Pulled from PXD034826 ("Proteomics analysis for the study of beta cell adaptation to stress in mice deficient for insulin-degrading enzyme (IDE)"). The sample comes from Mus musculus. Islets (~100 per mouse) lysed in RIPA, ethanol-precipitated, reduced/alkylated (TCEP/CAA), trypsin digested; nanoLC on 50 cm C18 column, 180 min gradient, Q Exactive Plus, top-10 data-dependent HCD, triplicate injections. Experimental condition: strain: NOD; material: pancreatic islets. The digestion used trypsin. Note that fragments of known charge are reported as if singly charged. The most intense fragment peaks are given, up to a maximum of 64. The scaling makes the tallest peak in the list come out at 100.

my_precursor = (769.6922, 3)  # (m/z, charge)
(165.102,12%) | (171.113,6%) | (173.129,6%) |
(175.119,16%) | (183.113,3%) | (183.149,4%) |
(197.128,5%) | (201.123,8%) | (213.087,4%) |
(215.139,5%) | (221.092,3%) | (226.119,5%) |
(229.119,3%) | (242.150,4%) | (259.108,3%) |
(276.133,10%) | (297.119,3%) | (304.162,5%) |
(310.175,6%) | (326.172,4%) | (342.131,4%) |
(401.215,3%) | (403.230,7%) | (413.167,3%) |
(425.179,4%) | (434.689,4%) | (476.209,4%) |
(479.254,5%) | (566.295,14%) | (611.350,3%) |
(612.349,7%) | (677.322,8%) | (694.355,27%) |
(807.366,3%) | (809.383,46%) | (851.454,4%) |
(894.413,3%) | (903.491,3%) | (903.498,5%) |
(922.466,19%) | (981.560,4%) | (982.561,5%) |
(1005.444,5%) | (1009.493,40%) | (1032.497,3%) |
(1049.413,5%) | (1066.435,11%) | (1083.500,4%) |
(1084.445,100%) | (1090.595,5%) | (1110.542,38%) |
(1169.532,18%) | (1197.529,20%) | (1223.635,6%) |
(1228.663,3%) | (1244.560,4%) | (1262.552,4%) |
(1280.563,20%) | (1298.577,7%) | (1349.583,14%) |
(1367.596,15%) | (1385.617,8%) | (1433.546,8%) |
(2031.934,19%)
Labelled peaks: 175.119 (y1) | 304.162 (y2) | 403.230 (y3) | 566.295 (y4) | 694.355 (y5) | 809.383 (y6) | 922.466 (y7) | 1009.493 (y8) | 1110.542 (y9) | 1223.635 (y10) | 2031.934 (y17) | 276.133 (b2) | 434.689 (b7^2) | 1084.445 (b9) | 1197.529 (b10) | 1298.577 (b11) | 1385.617 (b12) | 807.366 (b14^2) | 677.322 (y5-NH3) | 259.108 (b2-NH3) | 476.209 (b8-H2O^2) | 1066.435 (b9-H2O) | 1280.563 (b11-H2O) | 1367.596 (b12-H2O) | 1169.532 (a10) | 173.129 (int SL-CO) | 183.113 (int SL-H2O) | 197.128 (int IT-H2O) | 201.123 (int SL) | 215.139 (int IT) | 229.119 (int DI)
ID: FQSSH[+57.0215]HSTDITSLDQYVER [0.35] / FQSSHH[+57.0215]STDITSLDQYVER [0.35]
Observed mass: 2306.055 Da